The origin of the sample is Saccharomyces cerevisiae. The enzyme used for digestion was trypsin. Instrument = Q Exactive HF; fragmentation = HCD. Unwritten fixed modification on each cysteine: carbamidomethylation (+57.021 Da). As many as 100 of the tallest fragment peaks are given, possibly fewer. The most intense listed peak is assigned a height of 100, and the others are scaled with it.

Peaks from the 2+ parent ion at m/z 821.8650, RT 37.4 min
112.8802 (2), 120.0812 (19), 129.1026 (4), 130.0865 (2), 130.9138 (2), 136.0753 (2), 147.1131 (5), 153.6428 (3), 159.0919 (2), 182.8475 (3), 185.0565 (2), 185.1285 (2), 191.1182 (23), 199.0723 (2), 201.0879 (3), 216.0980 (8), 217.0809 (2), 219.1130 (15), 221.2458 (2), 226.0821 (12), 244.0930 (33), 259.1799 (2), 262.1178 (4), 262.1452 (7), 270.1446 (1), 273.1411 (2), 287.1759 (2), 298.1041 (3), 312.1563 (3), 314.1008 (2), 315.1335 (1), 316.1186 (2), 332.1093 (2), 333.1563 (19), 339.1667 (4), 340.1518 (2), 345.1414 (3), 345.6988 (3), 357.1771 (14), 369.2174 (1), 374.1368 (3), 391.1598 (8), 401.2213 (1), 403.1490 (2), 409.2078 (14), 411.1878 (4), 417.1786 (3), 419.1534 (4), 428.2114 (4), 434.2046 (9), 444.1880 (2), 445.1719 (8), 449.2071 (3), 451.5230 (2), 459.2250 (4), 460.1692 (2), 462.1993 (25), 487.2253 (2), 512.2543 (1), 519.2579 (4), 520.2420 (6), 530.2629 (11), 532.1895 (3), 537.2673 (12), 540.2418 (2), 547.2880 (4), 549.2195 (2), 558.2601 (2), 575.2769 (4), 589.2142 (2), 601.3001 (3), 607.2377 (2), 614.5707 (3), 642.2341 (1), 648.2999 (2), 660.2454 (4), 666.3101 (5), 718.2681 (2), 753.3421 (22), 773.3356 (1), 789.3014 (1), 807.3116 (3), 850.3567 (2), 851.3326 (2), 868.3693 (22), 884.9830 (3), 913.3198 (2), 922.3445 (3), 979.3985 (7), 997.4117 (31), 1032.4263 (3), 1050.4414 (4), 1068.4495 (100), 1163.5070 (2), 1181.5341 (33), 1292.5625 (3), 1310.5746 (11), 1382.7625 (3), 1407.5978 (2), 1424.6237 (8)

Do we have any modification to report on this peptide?
None to report.

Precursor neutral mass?
By the relation M = (m/z − 1.00728) × 2, M is 1641.715 Da.

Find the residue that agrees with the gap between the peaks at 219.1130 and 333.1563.
Taking the difference yields 114.0433, in agreement with asparagine (N), residue mass 114.0429.

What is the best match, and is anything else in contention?
AFNEIAEDSEQFDK, near certain

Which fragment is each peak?
120.08 is immonium F, 129.10 is y1-18, 130.09 is y1-17, 147.11 is y1, 185.13 is internal IA, 191.12 is a2, 199.07 is internal SE-18, 201.09 is internal AE, 216.10 is internal NE-28, 217.08 is internal SE, 219.11 is b2, 226.08 is internal NE-18, 244.09 is internal NE, 262.12 is internal FN, 314.10 is internal EDS-18, 332.11 is internal EDS, 333.16 is b3, 339.17 is internal NEI-18, 345.14 is internal SEQ, 357.18 is internal NEI, 391.16 is internal FNE, 403.15 is internal AEDS, 409.21 is y3, 428.21 is internal NEIA, 434.20 is a4, 444.19 is b4-18, 445.17 is b4-17, 460.17 is internal DSEQ, 462.20 is b4, 519.26 is y4-18, 520.24 is y4-17, 537.27 is y4, 558.26 is b5-17, 648.30 is y5-18, 666.31 is y5, 753.34 is y6, 850.36 is y7-18, 868.37 is y7, 979.40 is y8-18, 997.41 is y8, 1050.44 is y9-18, 1068.45 is y9, 1181.53 is y10, 1292.56 is y11-18, 1310.57 is y11, 1407.60 is y12-17, 1424.62 is y12

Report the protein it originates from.
ATP-dependent molecular chaperone HSC82 (HSC82, P15108), residues 399 to 412.

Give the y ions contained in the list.
y1, y3, y4, y5, y6, y7, y8, y9, y10, y11 and y12.

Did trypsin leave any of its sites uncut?
No site was missed.